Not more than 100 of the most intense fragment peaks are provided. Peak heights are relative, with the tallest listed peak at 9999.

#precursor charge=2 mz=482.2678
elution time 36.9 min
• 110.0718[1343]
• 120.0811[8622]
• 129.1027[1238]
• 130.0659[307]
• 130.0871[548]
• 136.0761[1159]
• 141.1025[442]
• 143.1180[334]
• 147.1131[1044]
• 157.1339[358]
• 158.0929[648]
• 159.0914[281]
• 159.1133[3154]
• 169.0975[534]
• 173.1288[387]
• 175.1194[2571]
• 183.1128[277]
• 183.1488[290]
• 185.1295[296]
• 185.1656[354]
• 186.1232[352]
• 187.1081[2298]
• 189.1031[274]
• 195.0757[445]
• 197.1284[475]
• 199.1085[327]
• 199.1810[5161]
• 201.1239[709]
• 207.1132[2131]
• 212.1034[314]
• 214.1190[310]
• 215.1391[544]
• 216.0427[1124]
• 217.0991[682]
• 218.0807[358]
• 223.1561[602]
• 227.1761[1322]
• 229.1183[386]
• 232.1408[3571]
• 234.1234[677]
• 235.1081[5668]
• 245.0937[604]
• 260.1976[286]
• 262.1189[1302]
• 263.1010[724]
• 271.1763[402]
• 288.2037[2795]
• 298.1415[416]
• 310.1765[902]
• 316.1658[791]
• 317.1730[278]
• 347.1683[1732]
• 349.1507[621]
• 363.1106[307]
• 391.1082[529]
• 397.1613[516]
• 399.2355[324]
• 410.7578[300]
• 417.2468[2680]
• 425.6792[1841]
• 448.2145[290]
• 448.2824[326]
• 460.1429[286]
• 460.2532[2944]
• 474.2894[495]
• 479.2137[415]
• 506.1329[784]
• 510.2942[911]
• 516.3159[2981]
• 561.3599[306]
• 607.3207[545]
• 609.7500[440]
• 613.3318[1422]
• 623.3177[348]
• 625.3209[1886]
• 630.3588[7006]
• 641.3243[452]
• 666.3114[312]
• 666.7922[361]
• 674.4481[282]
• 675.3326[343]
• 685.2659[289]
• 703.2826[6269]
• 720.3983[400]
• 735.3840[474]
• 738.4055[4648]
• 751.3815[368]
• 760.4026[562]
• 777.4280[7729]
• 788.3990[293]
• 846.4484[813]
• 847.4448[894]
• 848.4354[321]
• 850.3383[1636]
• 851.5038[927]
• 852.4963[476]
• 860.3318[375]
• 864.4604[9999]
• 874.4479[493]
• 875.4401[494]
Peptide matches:
1. VSFNVELR, probability 99%
Mods: none
Chemical formula: C43H70N12O13
Bond coverage: 7 of 7
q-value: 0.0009
Precursor neutral mass: 962.521 Da
Fragment matches:
864.46: y7
120.08: Imm-F
777.43: y6
630.36: y5
235.11: internal SF
159.11: a2
516.32: y4
288.20: y2
417.25: y3
175.12: y1
187.11: b2
207.11: internal SF-CO
613.33: y5-NH3
262.12: internal FN
846.45: y7-H2O
316.17: b3-H2O
201.12: internal VE-CO
217.10: internal SF-H2O
234.12: internal FN-CO
158.09: y1-NH3
349.15: internal SFN
760.40: y6-NH3
169.10: b2-H2O
271.18: y2-NH3
229.12: internal VE
186.12: internal NV-CO
399.24: y3-H2O
214.12: internal NV

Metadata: Proteins were cut into peptides with trypsin. The instrument was Orbitrap Fusion Lumos, and the fragmentation method was HCD.